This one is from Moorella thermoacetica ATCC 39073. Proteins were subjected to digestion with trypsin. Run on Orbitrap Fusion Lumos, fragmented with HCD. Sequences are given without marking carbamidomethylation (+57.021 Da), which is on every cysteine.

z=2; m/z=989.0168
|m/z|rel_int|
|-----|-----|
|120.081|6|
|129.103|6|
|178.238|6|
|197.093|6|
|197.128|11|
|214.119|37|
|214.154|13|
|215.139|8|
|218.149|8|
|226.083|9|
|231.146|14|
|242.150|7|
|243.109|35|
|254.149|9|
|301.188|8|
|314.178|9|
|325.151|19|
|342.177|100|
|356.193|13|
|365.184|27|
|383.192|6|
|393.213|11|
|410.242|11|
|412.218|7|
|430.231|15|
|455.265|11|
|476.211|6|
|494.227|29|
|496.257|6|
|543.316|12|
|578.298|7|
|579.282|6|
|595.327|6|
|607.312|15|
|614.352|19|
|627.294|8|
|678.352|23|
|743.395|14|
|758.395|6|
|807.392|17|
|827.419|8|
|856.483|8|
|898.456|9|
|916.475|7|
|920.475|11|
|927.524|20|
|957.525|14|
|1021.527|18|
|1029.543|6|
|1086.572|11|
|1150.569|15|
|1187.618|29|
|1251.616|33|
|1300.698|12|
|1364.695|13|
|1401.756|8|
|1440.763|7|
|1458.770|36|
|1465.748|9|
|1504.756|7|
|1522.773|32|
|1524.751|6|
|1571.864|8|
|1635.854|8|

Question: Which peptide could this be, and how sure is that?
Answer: VNQIGTLTETLEAIEM(ox)AK [very high, 99%]

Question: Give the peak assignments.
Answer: 218.149 -> y2; 365.184 -> y3; 494.227 -> y4; 607.312 -> y5; 678.352 -> y6; 807.392 -> y7; 920.475 -> y8; 1021.527 -> y9; 1150.569 -> y10; 1251.616 -> y11; 1364.695 -> y12; 1465.748 -> y13; 1522.773 -> y14; 1635.854 -> y15; 214.119 -> b2; 342.177 -> b3; 455.265 -> b4; 129.103 -> y1-18; 301.188 -> y3-64; 430.231 -> y4-64; 476.211 -> y4-18; 543.316 -> y5-64; 614.352 -> y6-64; 743.395 -> y7-64; 856.483 -> y8-64; 957.525 -> y9-64; 1086.572 -> y10-64; 1187.618 -> y11-64; 1300.698 -> y12-64; 1401.756 -> y13-64; 1458.770 -> y14-64; 1504.756 -> y14-18; 1571.864 -> y15-64; 197.093 -> b2-17; 325.151 -> b3-17; 595.327 -> b6-18; 314.178 -> a3; 197.128 -> internal TL-18; 214.154 -> internal QI-28; 215.139 -> internal TL; 242.150 -> internal QI; 243.109 -> internal NQ; 356.193 -> internal NQI

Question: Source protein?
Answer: Enolase (eno, Q2RLT8), residues 338 to 355; number of other genes with the same peptide: 1.